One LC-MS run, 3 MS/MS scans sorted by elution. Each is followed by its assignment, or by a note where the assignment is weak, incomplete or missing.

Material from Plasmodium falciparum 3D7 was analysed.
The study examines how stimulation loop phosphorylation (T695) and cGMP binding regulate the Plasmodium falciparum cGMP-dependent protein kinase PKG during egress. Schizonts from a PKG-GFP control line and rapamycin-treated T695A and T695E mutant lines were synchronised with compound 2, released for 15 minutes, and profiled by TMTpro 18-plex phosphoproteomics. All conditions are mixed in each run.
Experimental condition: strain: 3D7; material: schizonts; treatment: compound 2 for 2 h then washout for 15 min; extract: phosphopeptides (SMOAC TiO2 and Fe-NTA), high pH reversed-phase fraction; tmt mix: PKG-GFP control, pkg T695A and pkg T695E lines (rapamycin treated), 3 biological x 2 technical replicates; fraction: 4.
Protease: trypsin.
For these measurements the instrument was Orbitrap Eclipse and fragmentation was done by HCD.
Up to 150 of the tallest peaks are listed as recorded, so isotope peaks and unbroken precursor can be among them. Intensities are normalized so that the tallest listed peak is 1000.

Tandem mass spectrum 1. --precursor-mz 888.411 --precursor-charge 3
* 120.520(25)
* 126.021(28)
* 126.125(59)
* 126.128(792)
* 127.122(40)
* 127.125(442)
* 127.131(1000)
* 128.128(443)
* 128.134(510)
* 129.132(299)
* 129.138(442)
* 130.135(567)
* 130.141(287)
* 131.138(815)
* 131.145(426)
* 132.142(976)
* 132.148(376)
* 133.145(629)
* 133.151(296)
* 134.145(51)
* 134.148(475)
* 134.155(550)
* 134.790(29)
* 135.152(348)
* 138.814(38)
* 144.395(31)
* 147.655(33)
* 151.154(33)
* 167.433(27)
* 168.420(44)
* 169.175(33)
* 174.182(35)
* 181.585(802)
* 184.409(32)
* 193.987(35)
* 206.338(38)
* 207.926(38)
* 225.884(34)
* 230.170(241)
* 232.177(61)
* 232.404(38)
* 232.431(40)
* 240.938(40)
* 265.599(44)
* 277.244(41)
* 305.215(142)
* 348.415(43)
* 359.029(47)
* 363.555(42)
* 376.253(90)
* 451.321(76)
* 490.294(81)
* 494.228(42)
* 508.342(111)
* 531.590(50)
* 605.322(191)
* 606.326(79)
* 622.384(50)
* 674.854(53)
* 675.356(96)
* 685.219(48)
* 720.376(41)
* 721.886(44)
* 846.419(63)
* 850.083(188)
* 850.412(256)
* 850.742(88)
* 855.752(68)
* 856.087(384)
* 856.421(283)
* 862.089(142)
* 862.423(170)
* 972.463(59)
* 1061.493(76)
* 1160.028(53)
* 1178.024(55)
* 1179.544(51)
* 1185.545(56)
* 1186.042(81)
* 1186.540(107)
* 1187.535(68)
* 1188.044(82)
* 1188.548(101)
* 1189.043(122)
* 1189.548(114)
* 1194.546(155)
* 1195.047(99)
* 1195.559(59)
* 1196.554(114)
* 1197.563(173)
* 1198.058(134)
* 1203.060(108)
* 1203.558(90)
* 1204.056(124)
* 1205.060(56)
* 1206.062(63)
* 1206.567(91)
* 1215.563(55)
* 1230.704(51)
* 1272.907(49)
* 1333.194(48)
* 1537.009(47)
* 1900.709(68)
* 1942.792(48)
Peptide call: [+304.2071]-ANDNNNNSS[+79.9663]NNNRNNNGK[+304.2071]
How sure: 0.50
Runners-up: [+304.2071]-ANDNNNNS[+79.9663]SNNNRNNNGK[+304.2071], 0.40
Taxon: Plasmodium falciparum
Annotation, taking the likeliest candidate: 127.13 reporter ion, 132.14 reporter ion, 131.14 reporter ion, 126.13 reporter ion, 133.15 reporter ion, 130.14 reporter ion, 134.16 reporter ion, 128.13 reporter ion, 134.15 reporter ion, 128.13 reporter ion, 127.13 reporter ion, 129.14 reporter ion, 131.15 reporter ion, 132.15 reporter ion, 135.15 reporter ion, 129.13 reporter ion, 133.15 reporter ion, 130.14 reporter ion, 605.32 b3, 305.22 tag ion, 508.34 y2, 376.25 b1, 490.29 b2, 606.33 b3 iso1, 451.32 y1, 1061.49 b7, 855.75 precursor-H3PO4^3, 126.13 reporter ion, 674.85 y9^2, 134.15 reporter ion, 622.38 y3, 127.12 reporter ion

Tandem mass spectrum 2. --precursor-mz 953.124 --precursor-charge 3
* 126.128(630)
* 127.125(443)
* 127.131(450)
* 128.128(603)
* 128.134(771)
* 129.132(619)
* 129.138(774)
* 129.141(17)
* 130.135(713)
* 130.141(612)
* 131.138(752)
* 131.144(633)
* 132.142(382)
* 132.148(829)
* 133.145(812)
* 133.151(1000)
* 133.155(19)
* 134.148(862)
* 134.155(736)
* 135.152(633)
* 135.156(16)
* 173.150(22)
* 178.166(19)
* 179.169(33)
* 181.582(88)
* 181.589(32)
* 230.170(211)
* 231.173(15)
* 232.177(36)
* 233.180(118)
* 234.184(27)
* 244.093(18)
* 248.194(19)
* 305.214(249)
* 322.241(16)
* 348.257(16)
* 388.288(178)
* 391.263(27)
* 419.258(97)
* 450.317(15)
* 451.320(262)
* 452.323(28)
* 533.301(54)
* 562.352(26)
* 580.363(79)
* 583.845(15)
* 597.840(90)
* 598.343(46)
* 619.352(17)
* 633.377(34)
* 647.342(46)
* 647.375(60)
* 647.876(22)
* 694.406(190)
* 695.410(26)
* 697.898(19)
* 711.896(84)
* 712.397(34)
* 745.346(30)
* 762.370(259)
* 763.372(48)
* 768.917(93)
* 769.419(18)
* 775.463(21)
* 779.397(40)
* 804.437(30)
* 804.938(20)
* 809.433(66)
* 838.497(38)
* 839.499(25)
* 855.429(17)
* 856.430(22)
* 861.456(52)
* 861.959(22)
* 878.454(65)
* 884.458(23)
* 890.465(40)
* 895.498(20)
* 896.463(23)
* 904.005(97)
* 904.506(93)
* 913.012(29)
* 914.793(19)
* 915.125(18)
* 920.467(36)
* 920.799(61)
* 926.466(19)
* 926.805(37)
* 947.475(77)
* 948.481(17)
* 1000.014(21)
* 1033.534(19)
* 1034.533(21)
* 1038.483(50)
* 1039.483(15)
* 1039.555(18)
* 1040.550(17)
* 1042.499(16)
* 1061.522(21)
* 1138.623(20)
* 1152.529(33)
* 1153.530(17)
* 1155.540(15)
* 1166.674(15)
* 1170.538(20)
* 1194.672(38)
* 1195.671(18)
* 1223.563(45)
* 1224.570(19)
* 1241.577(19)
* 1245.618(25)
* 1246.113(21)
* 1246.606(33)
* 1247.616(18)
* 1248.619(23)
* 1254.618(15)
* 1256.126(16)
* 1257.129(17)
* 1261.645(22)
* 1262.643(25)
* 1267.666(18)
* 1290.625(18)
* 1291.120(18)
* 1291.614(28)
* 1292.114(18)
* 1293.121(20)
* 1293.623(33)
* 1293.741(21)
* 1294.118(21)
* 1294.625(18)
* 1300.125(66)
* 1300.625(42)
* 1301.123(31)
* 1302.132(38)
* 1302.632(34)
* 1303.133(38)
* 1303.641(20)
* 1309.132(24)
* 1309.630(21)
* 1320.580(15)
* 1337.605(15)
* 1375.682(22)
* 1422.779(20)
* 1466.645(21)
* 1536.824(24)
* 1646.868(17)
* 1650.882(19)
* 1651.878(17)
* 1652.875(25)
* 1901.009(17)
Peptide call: [+304.2071]-NNNDK[+304.2071]VENANC[+57.0215]S[+79.9663]DNEK[+304.2071]
How sure: 0.99
Modified residues: a TMTpro tag on the N-terminus, a TMTpro tag on K5, carbamidomethylation on C11, phosphorylation on S12 and a TMTpro tag on K16; Bonds covered: 14 of 15; Taxon: Plasmodium falciparum
Annotation: 133.15 reporter ion, 134.15 reporter ion, 132.15 reporter ion, 133.15 reporter ion, 129.14 reporter ion, 128.13 reporter ion, 131.14 reporter ion, 134.16 reporter ion, 130.14 reporter ion, 131.14 reporter ion, 135.15 reporter ion, 126.13 reporter ion, 129.13 reporter ion, 130.14 reporter ion, 128.13 reporter ion, 127.13 reporter ion, 127.13 reporter ion, 132.14 reporter ion, 451.32 y1, 762.37 b4, 305.21 tag ion, 694.41 y3, 419.26 b1, 768.92 b8^2, 597.84 b5^2, 711.90 b7^2, 580.36 y2, 809.43 y4, 878.45 y5-H3PO4, 920.80 precursor-H3PO4^3 iso1, 647.38 b6^2, 533.30 b2, 861.46 b10^2, 1038.48 y6-H3PO4, 763.37 b4 iso1, 647.34 b3, 598.34 b5^2 iso1, 1223.56 y8-H3PO4, 1194.67 b5, 920.47 precursor-H3PO4^3, 712.40 b7^2 iso1, 1152.53 y7-H3PO4, 745.35 b4-NH3, 804.44 b9^2, 452.32 y1 iso1, 391.26 a1, 695.41 y3 iso1, 562.35 y2-H2O, 1536.82 b8, 647.88 b6^2 iso1, 861.96 b10^2 iso1, 1466.65 y10-H3PO4, 775.46 K[+304.2071]VEN internal, 1293.74 b6, 1422.78 b7, 804.94 b9^2 iso1, 133.16 reporter ion, 1224.57 y8-H3PO4 iso1, 1195.67 b5 iso1, 244.09 EN internal, 769.42 b8^2 iso1, 129.14 reporter ion, 619.35 a3, 1153.53 y7-H3PO4 iso1, 135.16 reporter ion, 1337.61 y9-H3PO4, 1166.67 a5, 1039.48 y6-H3PO4 iso1

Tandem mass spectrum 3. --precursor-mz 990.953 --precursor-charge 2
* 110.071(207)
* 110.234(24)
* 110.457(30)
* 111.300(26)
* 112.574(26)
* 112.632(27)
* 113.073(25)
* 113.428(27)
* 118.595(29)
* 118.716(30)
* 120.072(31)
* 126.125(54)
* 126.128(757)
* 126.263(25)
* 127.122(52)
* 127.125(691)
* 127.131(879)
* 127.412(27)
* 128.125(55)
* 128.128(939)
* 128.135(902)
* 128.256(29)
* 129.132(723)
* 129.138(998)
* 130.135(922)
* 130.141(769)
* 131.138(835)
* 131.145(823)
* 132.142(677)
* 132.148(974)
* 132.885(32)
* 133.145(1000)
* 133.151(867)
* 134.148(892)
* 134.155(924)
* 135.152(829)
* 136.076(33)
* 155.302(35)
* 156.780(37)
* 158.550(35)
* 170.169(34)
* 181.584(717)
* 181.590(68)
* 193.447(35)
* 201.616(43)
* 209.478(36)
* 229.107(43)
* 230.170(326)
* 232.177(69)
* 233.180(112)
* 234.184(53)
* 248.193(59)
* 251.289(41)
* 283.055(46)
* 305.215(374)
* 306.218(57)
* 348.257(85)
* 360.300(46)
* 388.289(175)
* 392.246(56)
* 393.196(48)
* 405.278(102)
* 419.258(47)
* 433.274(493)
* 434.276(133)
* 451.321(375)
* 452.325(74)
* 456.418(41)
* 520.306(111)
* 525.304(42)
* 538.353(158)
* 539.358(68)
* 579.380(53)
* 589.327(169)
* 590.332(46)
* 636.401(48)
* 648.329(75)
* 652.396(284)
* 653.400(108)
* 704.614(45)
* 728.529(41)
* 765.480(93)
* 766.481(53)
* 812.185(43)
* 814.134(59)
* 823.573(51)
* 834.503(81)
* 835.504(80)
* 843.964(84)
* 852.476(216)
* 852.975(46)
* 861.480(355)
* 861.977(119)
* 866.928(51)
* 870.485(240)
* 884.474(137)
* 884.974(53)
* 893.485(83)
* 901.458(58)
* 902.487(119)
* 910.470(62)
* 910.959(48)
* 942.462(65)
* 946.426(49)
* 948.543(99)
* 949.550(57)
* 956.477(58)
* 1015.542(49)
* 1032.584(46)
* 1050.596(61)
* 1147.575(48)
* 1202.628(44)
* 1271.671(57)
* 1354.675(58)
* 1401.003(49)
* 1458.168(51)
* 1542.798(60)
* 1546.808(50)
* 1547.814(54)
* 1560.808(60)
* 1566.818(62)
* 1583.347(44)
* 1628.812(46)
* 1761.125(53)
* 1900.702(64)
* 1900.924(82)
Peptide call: [+304.2071]-QSS[+79.9663]M[+15.9949]TNS[+79.9663]INSK[+304.2071]
How sure: 0.95
Modified residues: a TMTpro tag on the N-terminus, phosphorylation on S3, oxidation on M4, phosphorylation on S7 and a TMTpro tag on K11; Bonds covered: 7 of 10; Taxon: Plasmodium falciparum
Annotation: 133.15 reporter ion, 129.14 reporter ion, 132.15 reporter ion, 128.13 reporter ion, 134.16 reporter ion, 130.14 reporter ion, 128.14 reporter ion, 134.15 reporter ion, 127.13 reporter ion, 133.15 reporter ion, 131.14 reporter ion, 135.15 reporter ion, 131.15 reporter ion, 130.14 reporter ion, 126.13 reporter ion, 129.13 reporter ion, 127.13 reporter ion, 132.14 reporter ion, 433.27 b1, 451.32 y1, 305.22 tag ion, 652.40 y3, 589.33 b3-H3PO4, 538.35 y2, 434.28 b1 iso1, 520.31 b2, 653.40 y3 iso1, 405.28 a1, 948.54 y6-H3PO4, 765.48 y4, 834.50 y5-H3PO4, 835.50 y5-H3PO4 iso1, 452.33 y1 iso1, 539.36 y2 iso1, 949.55 y6-H3PO4 iso1, 306.22 tag ion iso1, 128.13 reporter ion, 126.13 reporter ion, 766.48 y4 iso1, 127.12 reporter ion, 1147.58 y7, 590.33 b3-H3PO4 iso1, 525.30 y7-H3PO4^2